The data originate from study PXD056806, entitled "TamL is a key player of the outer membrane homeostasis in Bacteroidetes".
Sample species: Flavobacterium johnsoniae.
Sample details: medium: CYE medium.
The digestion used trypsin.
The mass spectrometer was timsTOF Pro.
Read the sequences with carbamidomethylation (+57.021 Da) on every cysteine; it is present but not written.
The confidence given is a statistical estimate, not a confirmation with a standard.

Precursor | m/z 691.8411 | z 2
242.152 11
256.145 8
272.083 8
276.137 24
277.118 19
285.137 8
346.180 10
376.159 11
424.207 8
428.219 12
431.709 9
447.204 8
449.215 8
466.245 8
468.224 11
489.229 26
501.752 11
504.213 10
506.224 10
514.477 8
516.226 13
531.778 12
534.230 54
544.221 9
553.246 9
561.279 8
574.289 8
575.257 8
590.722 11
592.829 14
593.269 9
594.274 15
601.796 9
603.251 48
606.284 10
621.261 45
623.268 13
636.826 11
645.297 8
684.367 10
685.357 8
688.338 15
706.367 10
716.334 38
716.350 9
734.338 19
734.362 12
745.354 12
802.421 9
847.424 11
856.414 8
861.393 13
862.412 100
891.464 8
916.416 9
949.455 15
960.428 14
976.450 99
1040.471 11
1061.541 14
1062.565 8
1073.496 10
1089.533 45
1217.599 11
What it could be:
  SPWYSIQNIQF, probability 98%
Chemical formula: C66H91N15O18; Theoretical neutral mass: 1381.6667 Da; Error: +0.7 ppm; Bonds covered: 7 of 10; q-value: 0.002; Peptide ends: one end was not made by the enzyme
Assigned peaks:
242.152 11 none
256.145 8 none
272.083 8 none
276.137 24 none
277.118 19 y2-NH3
285.137 8 none
346.180 10 none
376.159 11 none
424.207 8 none
428.219 12 none
431.709 9 none
447.204 8 int. PWY
449.215 8 none
466.245 8 none
468.224 11 none
489.229 26 none
501.752 11 none
504.213 10 none
506.224 10 none
514.477 8 none
516.226 13 b4-H2O
531.778 12 none
534.230 54 b4
544.221 9 none
553.246 9 none
561.279 8 none
574.289 8 none
575.257 8 none
590.722 11 none
592.829 14 none
593.269 9 a5
594.274 15 none
601.796 9 none
603.251 48 b5-H2O
606.284 10 none
621.261 45 b5
623.268 13 none
636.826 11 none
645.297 8 none
684.367 10 none
685.357 8 none
688.338 15 none
706.367 10 none
716.334 38 b6-H2O
716.350 9 none
734.338 19 none
734.362 12 b6
745.354 12 none
802.421 9 none
847.424 11 none
856.414 8 none
861.393 13 none
862.412 100 b7
891.464 8 none
916.416 9 none
949.455 15 none
960.428 14 none
976.450 99 b8
1040.471 11 none
1061.541 14 a9
1062.565 8 none
1073.496 10 none
1089.533 45 b9
1217.599 11 b10